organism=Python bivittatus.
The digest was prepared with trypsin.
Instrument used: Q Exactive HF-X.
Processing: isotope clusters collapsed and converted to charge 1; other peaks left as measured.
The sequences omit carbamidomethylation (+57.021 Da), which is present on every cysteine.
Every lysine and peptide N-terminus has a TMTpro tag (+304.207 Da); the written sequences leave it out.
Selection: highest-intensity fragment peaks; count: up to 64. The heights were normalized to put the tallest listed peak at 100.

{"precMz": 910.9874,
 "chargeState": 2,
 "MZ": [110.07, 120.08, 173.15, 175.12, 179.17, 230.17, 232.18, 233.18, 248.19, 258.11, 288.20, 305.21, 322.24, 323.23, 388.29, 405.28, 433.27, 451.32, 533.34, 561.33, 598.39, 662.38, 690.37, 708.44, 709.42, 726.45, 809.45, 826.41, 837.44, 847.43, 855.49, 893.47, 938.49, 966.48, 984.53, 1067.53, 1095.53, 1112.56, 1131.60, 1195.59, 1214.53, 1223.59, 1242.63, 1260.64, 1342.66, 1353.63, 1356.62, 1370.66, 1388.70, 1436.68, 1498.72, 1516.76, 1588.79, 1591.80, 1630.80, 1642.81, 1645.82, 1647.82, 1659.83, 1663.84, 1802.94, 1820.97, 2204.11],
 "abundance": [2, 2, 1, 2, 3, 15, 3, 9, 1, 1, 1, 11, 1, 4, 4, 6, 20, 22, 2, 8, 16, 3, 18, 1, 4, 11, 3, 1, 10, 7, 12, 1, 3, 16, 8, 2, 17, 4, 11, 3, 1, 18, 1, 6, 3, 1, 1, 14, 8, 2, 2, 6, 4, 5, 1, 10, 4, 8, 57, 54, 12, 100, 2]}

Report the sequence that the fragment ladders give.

The precursor, m/z 910.9874 with charge state 2+, has neutral mass 1819.960 Da.

y fragments, read from the C-terminus, starting with one water and one proton (19.018):
y1 451.32: +432.30 = K(+304.21)
y2 598.39: +147.07 = F
y3 726.45: +128.06 = Q
y4 855.49: +129.04 = E
y5 984.53: +129.04 = E
y6 1131.60: +147.07 = F
y7 1260.64: +129.04 = E
y8 1388.70: +128.06 = Q
Taking the last y ion from MH+ leaves 432.27 = Q with the terminal +304.21

Start at 1.007 (a proton) and follow the b series from the N-terminus:
b1 433.27: +432.26 = Q with the terminal +304.21
b2 561.33: +128.06 = Q
b3 690.37: +129.04 = E
b4 837.44: +147.07 = F
b5 966.48: +129.04 = E
b6 1095.53: +129.05 = E
b7 1223.59: +128.06 = Q
b8 1370.66: +147.07 = F
Last b ion to whole peptide (MH+, less water): 432.30 = K(+304.21)

We match the spectrum to QQEFEEQFK, calculated mass 1819.960 Da.

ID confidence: secure
Assignments: 1820.97 [prec], 451.32 [y1], 433.27 [b1], 690.37 [b3], 1223.59 [b7], 1095.53 [b6], 966.48 [b5], 598.39 [y2], 1370.66 [b8], 855.49 [y4], 726.45 [y3], 305.21 [intact tag], 1131.60 [y6], 837.44 [b4], 561.33 [b2], 1388.70 [y8], 984.53 [y5], 405.28 [a1], 1260.64 [y7], 709.42 [y3-17], 809.45 [a4], 1195.59 [a7], 1342.66 [a8], 662.38 [a3], 938.49 [a5], 120.08 [imm F], 1067.53 [a6], 533.34 [a2], 1242.63 [y7-18], 708.44 [y3-18], 1353.63 [b8-17]